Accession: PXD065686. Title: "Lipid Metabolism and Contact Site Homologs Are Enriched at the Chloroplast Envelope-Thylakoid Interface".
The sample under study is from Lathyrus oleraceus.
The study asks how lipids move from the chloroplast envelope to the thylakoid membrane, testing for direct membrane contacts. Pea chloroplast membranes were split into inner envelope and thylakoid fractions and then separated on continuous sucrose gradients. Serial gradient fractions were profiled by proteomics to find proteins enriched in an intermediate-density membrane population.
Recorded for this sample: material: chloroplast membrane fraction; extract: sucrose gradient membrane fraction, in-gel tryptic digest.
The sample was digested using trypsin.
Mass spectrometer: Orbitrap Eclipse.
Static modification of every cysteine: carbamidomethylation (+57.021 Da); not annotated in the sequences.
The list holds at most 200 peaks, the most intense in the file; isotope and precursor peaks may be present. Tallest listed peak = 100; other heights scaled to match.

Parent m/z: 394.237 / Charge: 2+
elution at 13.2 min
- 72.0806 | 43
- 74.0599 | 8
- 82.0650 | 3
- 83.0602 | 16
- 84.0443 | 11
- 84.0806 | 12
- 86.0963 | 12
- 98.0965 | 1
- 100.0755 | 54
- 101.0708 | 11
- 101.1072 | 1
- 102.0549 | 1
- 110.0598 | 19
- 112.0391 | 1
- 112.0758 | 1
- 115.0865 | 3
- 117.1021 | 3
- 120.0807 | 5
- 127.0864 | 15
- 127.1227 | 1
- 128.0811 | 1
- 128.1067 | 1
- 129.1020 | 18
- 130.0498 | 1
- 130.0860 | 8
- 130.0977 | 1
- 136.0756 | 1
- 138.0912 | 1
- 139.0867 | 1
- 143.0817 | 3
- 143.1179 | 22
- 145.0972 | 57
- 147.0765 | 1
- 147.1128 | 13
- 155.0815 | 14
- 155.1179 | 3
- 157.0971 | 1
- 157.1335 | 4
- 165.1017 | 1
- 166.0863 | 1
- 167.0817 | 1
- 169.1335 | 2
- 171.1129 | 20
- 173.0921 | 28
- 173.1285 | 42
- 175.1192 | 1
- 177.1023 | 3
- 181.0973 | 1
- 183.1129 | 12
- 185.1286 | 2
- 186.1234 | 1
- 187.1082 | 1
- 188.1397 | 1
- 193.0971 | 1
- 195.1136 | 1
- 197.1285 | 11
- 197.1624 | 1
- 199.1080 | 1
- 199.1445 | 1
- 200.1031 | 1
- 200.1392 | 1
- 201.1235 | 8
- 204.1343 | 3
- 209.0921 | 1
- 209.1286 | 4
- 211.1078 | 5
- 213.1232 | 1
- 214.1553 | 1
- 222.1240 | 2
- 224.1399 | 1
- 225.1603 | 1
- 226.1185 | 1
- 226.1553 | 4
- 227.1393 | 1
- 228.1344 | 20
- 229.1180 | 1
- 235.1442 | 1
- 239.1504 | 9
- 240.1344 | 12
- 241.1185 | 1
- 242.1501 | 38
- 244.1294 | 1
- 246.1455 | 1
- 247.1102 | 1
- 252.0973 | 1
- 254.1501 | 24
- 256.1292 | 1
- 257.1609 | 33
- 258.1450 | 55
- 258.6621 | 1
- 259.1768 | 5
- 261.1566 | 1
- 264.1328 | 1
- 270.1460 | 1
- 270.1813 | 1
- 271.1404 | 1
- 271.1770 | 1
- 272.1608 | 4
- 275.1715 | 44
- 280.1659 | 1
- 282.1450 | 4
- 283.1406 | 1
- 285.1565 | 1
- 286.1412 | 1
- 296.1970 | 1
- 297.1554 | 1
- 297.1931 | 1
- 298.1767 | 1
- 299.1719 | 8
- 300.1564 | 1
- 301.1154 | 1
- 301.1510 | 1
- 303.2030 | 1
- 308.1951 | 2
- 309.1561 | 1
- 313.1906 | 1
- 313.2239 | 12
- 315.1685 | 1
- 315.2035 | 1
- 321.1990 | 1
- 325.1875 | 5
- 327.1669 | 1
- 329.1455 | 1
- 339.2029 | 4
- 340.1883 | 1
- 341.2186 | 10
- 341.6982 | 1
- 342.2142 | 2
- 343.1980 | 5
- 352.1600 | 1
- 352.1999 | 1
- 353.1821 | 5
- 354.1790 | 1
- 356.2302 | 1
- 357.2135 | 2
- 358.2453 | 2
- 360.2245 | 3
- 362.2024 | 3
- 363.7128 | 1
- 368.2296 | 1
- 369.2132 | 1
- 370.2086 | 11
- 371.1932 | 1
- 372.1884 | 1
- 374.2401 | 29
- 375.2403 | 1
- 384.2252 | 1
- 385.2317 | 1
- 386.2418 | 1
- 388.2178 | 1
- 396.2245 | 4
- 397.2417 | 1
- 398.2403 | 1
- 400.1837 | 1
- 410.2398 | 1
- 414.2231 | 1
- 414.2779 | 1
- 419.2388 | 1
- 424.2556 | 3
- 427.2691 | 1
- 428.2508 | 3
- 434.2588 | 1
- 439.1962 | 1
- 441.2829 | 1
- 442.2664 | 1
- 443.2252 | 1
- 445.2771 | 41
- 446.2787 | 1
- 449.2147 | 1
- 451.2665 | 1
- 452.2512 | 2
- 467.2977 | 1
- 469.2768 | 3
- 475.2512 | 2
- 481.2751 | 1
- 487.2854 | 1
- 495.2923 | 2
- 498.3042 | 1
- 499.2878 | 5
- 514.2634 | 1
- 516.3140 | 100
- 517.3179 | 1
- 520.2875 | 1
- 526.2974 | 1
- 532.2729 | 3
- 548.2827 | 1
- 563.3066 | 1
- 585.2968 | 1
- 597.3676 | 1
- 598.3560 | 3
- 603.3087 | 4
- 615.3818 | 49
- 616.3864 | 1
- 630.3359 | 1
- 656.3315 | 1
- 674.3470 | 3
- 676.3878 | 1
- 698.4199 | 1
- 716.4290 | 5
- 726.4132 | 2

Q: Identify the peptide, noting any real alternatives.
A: ATVAAVQK - confident

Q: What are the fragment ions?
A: 516.3140 [y5], 145.0972 [a2], 258.1450 [y2-NH3], 615.3818 [y6], 275.1715 [y2], 72.0806 [imm(V)], 173.1285 [int TV-CO], 445.2771 [y4], 242.1501 [int VAA], 257.1609 [y2-H2O], 374.2401 [y3], 173.0921 [b2], 254.1501 [b3-H2O], 143.1179 [int VA-CO], 228.1344 [int VQ], 171.1129 [int VA], 129.1020 [y1-H2O], 155.0815 [b2-H2O], 147.1128 [y1], 183.1129 [int TV-H2O], 84.0806 [imm(K-NH3)], 370.2086 [int AAVQ], 101.0708 [imm(Q)], 84.0443 [imm(Q-NH3)], 341.2186 [int VAAV], 130.0860 [y1-NH3], 299.1719 [int AVQ], 74.0599 [imm(T)], 201.1235 [int TV], 343.1980 [b4], 716.4290 [y7], 325.1875 [b4-H2O], 499.2878 [y5-NH3], 272.1608 [b3], 396.2245 [b5-H2O], 143.0817 [int AA], 428.2508 [y4-NH3], 115.0865 [int AA-CO], 598.3560 [y6-NH3], 308.1951 [y6²⁺], 495.2923 [b6-H2O], 357.2135 [y3-NH3], 385.2317 [precursor-H2O²⁺], 517.3179 [y5 M+1], 698.4199 [y7-H2O], 200.1392 [int VQ-CO], 315.2035 [a4], 616.3864 [y6 M+1], 101.1072 [imm(K)], 446.2787 [y4 M+1], 356.2302 [y3-H2O], 258.6621 [y5²⁺], 375.2403 [y3 M+1], 427.2691 [y4-H2O]